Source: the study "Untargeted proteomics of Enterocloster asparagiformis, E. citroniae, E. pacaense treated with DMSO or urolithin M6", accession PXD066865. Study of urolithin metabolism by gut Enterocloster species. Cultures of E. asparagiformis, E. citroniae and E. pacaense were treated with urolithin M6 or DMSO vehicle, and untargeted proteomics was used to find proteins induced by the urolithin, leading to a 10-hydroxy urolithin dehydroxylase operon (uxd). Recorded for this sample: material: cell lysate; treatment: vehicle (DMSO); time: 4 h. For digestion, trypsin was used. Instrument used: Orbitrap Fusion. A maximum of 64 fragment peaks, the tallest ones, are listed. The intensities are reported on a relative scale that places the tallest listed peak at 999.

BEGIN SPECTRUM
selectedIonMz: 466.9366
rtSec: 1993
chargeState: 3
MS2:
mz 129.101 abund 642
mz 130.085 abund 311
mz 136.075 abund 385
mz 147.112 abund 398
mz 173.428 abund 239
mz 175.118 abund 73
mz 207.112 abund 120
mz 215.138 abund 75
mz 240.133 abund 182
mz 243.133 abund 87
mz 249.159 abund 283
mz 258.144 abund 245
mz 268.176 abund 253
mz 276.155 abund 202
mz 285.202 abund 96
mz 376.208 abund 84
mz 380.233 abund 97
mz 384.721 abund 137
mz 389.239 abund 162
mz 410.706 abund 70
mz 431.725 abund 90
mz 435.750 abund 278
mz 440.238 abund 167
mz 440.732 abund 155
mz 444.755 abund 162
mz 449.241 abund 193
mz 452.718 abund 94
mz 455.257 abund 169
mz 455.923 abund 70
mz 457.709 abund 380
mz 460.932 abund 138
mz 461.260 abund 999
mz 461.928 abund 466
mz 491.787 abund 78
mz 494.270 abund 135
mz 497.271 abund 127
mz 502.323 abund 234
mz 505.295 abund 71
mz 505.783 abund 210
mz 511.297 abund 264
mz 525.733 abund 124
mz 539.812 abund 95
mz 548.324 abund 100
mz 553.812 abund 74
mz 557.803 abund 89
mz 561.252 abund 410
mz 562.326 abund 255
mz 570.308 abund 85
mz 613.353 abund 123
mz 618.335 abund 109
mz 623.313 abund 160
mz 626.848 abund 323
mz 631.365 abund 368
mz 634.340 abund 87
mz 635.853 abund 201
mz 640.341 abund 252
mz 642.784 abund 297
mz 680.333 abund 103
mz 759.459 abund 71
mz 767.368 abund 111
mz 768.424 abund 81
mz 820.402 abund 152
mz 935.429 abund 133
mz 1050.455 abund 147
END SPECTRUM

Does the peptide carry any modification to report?
No modification to report.

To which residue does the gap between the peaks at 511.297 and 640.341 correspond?
Gap 129.044: glutamate (E), residue mass 129.043.

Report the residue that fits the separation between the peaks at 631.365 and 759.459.
The difference is 128.094, which corresponds to lysine (K), residue mass 128.095.

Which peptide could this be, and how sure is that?
KRPEEKELLEK (secure, 99%)

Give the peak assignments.
147.112: y1; 276.155: y2; 389.239: y3; 502.323: y4; 631.365: y5; 759.459: y6; 380.233: y6 2+; 444.755: y7 2+; 557.803: y9 2+; 635.853: y10 2+; 285.202: b2; 511.297: b4; 640.341: b5; 384.721: b6 2+; 449.241: b7 2+; 505.783: b8 2+; 562.326: b9 2+; 626.848: b10 2+; 129.101: y1-H2O; 130.085: y1-NH3; 258.144: y2-H2O; 613.353: y5-H2O; 435.750: y7-H2O 2+; 268.176: b2-NH3; 494.270: b4-NH3; 623.313: b5-NH3; 376.208: b6-NH3 2+; 440.238: b7-H2O 2+; 440.732: b7-NH3 2+; 497.271: b8-NH3 2+; 553.812: b9-NH3 2+; 618.335: b10-NH3 2+; 460.932: prec-H2O 3+; 461.260: prec-NH3 3+; 215.138: int(EL-CO); 243.133: int(EL)

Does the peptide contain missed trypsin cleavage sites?
Cleavage did not occur after K1 and K6; the total is 2.

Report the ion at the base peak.
That peak, m/z 461.260, is prec-NH3 3+: the whole peptide after loss of ammonia.

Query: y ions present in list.
y1, y2, y3, y4, y5, y6, y7, y9 and y10.